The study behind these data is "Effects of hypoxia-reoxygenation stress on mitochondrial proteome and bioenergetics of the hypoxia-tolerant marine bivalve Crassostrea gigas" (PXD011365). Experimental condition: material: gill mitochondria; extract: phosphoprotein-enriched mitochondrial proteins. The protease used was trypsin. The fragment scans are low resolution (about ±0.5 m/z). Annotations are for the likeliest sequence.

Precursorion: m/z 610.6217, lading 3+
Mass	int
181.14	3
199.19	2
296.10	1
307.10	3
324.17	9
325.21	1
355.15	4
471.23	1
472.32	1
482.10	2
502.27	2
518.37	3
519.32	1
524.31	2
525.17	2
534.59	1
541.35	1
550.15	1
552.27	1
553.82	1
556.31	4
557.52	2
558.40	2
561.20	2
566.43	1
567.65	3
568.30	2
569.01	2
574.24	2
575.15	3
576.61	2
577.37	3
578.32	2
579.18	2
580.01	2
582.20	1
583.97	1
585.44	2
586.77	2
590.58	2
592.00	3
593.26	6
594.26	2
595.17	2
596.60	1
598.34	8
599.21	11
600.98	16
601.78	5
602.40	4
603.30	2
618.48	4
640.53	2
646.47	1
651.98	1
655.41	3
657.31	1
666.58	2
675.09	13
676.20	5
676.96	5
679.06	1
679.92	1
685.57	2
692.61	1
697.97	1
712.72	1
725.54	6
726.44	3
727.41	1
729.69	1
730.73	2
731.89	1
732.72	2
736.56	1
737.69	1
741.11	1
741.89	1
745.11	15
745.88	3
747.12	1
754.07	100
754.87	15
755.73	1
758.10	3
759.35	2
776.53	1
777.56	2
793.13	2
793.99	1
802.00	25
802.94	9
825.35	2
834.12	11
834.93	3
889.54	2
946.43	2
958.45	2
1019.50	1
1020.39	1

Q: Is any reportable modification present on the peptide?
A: Yes, as follows: carbamidomethylation on C2.

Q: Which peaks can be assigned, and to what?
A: 518.37 is y4, 655.41 is y5 +H, 618.48 is y11(2+), 675.09 is y12(2+) +I, 725.54 is y13(2+) +T, 754.07 is y14(2+) +G, 834.12 is y15(2+) +C(cam), 324.17 is b2 +YC(cam), 482.10 is b4 +GT, 745.11 is y14-18(2+), 519.32 is y4 isotope

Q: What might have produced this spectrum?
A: YC(cam)GTITSTGYAHTLER
Certainty: near certain